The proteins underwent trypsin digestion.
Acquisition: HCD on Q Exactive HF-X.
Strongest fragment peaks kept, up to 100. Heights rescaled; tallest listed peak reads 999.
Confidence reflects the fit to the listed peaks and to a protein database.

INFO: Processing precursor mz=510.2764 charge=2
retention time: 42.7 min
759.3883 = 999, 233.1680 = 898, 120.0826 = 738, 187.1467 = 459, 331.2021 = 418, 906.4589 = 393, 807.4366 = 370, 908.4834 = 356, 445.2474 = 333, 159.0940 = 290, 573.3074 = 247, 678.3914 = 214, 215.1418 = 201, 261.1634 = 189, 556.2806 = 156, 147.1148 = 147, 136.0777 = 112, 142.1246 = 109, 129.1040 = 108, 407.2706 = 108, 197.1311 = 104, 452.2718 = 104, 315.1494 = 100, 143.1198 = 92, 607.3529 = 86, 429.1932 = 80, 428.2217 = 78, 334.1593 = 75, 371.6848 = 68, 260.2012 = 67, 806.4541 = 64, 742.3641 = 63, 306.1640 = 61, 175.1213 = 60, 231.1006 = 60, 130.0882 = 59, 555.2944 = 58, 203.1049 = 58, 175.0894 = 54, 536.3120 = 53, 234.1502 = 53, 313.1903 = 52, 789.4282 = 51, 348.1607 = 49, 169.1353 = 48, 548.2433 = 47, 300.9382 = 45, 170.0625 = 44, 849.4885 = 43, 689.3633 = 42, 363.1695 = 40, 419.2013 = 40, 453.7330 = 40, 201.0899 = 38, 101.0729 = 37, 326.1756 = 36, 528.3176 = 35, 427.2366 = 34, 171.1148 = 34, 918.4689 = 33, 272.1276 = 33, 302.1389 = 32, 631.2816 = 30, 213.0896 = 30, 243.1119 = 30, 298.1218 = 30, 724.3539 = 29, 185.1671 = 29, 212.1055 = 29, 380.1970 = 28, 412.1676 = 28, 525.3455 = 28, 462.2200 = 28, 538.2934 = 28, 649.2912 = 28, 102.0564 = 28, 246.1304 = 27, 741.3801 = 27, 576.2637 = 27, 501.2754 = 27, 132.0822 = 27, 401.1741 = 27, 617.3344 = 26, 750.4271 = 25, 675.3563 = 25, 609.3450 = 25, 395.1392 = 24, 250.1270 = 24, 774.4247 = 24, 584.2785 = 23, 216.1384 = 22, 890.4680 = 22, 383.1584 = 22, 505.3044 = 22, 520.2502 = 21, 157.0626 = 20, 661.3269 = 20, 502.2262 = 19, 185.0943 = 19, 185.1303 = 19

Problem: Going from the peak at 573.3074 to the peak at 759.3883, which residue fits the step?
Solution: The gap amounts to 186.0809; the matching residue is tryptophan (W) at residue mass 186.0793.

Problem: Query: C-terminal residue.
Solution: K, that is, lysine.

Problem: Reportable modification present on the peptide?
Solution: The answer is no.

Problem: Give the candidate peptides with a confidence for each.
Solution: {"IFWQNPSK": 0.99}

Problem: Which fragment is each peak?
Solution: Imm-Q (101.0729), Imm-F (120.0826), y1-H2O (129.1040), y1-NH3 (130.0882), y1 (147.1148), Imm-W (159.0940), int. PS (185.0943), int. NP (212.1055), y2-H2O (216.1384), a2 (233.1680), y2 (234.1502), int. QN (243.1119), b2 (261.1634), int. FW-CO (306.1640), y3-H2O (313.1903), int. WQ (315.1494), y3 (331.2021), int. FW (334.1593), y6-NH3++ (371.6848), y6++ (380.1970), y4-H2O (427.2366), y4-NH3 (428.2217), int. WQN (429.1932), y4 (445.2474), y7++ (453.7330), int. FWQ (462.2200), parent-H2O++ (501.2754), y5-H2O (555.2944), y5-NH3 (556.2806), y5 (573.3074), int. FWQN (576.2637), y6-H2O (741.3801), y6-NH3 (742.3641), y6 (759.3883), y7 (906.4589)

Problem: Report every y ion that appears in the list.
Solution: y1, y2, y3, y4, y5, y6 and y7.

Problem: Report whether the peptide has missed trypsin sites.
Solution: Zero missed sites.

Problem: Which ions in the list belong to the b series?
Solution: b2.